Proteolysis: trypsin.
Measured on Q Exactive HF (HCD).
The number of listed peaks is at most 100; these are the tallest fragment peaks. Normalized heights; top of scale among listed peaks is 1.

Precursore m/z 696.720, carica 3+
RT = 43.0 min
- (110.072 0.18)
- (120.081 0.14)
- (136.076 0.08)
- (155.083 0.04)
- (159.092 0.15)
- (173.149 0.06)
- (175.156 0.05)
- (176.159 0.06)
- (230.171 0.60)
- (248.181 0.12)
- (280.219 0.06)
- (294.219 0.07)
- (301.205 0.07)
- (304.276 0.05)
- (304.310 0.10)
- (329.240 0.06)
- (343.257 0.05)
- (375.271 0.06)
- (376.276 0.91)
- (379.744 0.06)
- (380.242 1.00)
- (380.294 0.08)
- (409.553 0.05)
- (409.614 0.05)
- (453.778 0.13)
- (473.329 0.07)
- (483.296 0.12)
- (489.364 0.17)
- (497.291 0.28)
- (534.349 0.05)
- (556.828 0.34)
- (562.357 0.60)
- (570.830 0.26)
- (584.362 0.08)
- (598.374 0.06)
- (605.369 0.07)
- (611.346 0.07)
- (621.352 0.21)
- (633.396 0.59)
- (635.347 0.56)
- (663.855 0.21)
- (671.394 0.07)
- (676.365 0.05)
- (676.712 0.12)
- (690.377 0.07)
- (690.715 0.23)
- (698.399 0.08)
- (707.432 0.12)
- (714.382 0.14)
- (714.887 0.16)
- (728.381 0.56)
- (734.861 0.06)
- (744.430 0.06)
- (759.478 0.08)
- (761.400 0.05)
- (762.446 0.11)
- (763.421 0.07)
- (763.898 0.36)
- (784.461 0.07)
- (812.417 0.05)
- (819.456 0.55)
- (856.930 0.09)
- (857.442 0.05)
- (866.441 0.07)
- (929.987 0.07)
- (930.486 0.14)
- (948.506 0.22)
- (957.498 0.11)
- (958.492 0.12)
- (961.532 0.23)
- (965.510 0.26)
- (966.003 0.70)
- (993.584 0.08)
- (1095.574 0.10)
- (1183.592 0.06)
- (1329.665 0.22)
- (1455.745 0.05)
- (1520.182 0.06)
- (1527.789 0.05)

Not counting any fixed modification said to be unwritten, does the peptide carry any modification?
Yes. Modification(s): a TMT 6/10/11-plex tag on the N-terminus, a TMT 6/10/11-plex tag on K1 and a TMT 6/10/11-plex tag on K12.

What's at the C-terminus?
Lysine (K)

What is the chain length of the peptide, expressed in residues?
It has 12 residues.

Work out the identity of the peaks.
| m/z | ion |
|---|---|
| 376.276 | y1 +K[TMT6plex] |
| 562.357 | y2 +W |
| 633.396 | y3 +A |
| 762.446 | y4 +E |
| 819.456 | y5 +G |
| 948.506 | y6 +E |
| 1095.574 | y7 +F |
| 1329.665 | y9 +FS |
| 294.219 | b1^2+ +[TMT6plex]-K[TMT6plex] |
| 759.478 | b3 +GD |
| 380.242 | b3^2+ |
| 453.778 | b4^2+ +F |
| 993.584 | b5 +S |
| 497.291 | b5^2+ |
| 570.830 | b6^2+ +F |
| 635.347 | b7^2+ +E |
| 663.855 | b8^2+ +G |
| 1455.745 | b9 +E |
| 728.381 | b9^2+ |
| 763.898 | b10^2+ +A |
| 856.930 | b11^2+ +W |
| 744.430 | y4-H2O |
| 930.486 | y6-H2O |
| 690.715 | prec-H2O^3+ |
| 120.081 | imm(F) |
| 159.092 | imm(W) |
| 230.171 | intact tag |

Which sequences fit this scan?
[TMT6plex]-K[TMT6plex]GDFSFEGEAWK[TMT6plex]
Certainty: very strong, 99%

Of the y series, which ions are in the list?
y1, y2, y3, y4, y5, y6, y7 and y9.

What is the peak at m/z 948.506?
The peak at m/z 948.506 belongs to y6, i.e. the last 6 residues (EGEAWK), charge 1+.

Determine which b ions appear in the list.
b1, b3, b4, b5, b6, b7, b8, b9, b10 and b11.

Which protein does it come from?
Ribosomal protein S6 kinase (Rps6ka5, D3ZY17), residues 671 to 682.